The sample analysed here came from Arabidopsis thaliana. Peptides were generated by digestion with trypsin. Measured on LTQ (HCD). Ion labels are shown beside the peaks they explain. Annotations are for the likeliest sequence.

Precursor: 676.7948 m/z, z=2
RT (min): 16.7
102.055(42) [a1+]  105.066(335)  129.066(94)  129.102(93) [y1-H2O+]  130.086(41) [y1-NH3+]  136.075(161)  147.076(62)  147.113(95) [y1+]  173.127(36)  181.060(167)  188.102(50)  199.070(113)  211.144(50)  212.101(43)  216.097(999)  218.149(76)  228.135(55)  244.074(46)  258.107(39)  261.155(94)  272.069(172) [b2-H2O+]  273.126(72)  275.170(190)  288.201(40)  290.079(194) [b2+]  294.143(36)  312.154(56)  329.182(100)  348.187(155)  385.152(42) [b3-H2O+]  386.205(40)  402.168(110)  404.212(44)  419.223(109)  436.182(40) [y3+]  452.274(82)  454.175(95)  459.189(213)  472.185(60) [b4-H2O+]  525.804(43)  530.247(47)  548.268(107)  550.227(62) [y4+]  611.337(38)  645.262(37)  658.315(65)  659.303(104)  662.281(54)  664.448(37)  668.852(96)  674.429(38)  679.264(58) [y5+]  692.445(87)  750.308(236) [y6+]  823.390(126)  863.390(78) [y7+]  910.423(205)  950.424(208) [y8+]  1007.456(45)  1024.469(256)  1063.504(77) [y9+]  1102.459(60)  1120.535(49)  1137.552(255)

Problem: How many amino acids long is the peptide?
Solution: The peptide has 11 residues.

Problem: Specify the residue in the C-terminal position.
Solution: Lysine [K].

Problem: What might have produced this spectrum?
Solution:
* EC[Carbamidomethyl]ISIAENC[Carbamidomethyl]EK, probability 0.99
Likely co-fragmented peptide: SQLNSFQEASGGK, 2+, precursor 676.83. Ions: b2+ at 216.097; y3+ at 261.155; b3+ at 329.182; y4+ at 348.187; y5+ at 419.223; y6+ at 548.268; y8+ at 823.390; y9+ at 910.423; y10+ at 1024.469; y11+ at 1137.552